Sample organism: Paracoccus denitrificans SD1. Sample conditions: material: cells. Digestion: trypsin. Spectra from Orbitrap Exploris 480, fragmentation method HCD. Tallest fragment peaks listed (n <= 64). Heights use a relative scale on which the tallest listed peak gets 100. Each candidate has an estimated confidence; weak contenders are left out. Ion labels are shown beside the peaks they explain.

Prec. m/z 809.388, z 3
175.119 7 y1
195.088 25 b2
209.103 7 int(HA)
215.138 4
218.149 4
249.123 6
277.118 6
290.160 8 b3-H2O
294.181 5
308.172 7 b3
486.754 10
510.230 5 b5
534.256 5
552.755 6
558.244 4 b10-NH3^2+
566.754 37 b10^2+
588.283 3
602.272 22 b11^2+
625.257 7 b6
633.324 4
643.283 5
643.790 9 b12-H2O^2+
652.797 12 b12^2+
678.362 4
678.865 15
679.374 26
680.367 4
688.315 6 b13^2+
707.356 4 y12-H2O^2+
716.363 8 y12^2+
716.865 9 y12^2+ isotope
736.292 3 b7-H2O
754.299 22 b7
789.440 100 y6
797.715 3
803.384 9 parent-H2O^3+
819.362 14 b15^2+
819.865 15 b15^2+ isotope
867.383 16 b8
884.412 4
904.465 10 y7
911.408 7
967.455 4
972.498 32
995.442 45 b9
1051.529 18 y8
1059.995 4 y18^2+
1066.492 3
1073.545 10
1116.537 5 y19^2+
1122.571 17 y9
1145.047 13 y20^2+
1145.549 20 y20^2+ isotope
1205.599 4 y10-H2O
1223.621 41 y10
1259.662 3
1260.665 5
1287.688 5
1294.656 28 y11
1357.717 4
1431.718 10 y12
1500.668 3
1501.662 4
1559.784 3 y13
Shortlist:
#1 HGLSDDEIQHATAFDPWFLAR (0.99)
Modified residues: none
Chemical formula: C110H156N30O33
Matched intensity: 75%
Protein: Carbamoyl phosphate synthase large chain (carB, A1B380)
Residues: 456-476
Residues whose order the peaks leave open: S4-D5, P16-A20